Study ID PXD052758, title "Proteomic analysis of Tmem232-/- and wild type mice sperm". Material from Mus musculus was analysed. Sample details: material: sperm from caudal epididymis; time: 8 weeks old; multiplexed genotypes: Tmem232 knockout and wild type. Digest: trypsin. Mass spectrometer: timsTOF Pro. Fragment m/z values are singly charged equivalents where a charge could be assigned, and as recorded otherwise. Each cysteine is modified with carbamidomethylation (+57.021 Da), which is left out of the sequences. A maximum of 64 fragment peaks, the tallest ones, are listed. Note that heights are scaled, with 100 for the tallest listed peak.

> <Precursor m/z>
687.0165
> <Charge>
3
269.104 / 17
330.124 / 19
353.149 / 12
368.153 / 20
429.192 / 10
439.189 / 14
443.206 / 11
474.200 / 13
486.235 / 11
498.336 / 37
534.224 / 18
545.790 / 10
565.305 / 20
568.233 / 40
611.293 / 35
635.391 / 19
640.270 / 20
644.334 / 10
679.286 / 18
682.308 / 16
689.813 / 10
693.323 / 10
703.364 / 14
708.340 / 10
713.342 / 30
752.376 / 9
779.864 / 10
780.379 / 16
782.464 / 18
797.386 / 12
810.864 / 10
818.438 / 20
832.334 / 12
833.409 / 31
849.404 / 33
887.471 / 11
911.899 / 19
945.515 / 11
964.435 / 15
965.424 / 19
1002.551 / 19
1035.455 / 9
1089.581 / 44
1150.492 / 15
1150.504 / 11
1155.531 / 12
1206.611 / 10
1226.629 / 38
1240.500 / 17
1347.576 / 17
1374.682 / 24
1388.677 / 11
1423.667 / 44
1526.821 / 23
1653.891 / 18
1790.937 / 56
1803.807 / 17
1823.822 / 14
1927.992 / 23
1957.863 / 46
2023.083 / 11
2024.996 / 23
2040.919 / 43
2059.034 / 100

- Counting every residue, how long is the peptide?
  17 residues in total.

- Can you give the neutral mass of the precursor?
  From (m/z − 1.00728) × 3 we get 2058.028 Da.

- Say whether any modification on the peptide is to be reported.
  No modification to report.

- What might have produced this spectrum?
  1) MHHQSVLHSGYFHPLLR, probability 0.99

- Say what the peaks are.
  498.336 y4; 635.391 y5; 782.464 y6; 945.515 y7; 1002.551 y8; 1089.581 y9; 1226.629 y10; 1653.891 y14; 1790.937 y15; 1927.992 y16; 269.104 b2; 534.224 b4; 833.409 b7; 818.438 y14-H2O++; 887.471 y15-NH3++; 2059.034 precursor

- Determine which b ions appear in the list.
  b2, b4 and b7.

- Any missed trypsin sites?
  None were missed.

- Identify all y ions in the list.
  y4, y5, y6, y7, y8, y9, y10, y14, y15 and y16.

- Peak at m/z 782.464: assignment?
  What appears at m/z 782.464 is y6, namely the last 6 residues (FHPLLR), charge 1+.